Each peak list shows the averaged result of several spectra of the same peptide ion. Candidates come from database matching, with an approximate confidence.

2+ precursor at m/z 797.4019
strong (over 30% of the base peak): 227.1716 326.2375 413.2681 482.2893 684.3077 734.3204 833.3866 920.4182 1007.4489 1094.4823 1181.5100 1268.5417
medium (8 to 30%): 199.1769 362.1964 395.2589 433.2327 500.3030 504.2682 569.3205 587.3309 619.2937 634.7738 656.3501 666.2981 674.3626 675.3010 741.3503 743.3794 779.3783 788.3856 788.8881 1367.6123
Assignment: LLVSSSSSVDDAAGASK
P(correct): 99%
Mods: none
Explained intensity: 95%
Bond coverage: 12 of 16
Protein: TRIBOA-glucoside O-methyltransferase BX7 (BX7, B1P123)
Location: 111-127
Explained peaks:
| m/z | ion |
|---|---|
| 199.1769 | a2 |
| 227.1716 | b2 |
| 326.2375 | b3 |
| 362.1964 | y4 |
| 395.2589 | b4-H2O |
| 413.2681 | b4 |
| 433.2327 | y5 |
| 482.2893 | b5-H2O |
| 500.3030 | b5 |
| 504.2682 | y6 |
| 569.3205 | b6-H2O |
| 587.3309 | b6 |
| 619.2937 | y7 |
| 634.7738 | y14 2+ |
| 656.3501 | b7-H2O |
| 674.3626 | b7 |
| 675.3010 | y15-H2O 2+ |
| 684.3077 | y15 2+ |
| 734.3204 | y8 |
| 743.3794 | b8-H2O |
| 788.3856 | parent-H2O 2+ |
| 788.8881 | parent-H2O 2+ iso1 |
| 833.3866 | y9 |
| 920.4182 | y10 |
| 1007.4489 | y11 |
| 1094.4823 | y12 |
| 1181.5100 | y13 |
| 1268.5417 | y14 |
| 1367.6123 | y15 |

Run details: The sample was taken from Zea mays. These are CID spectra.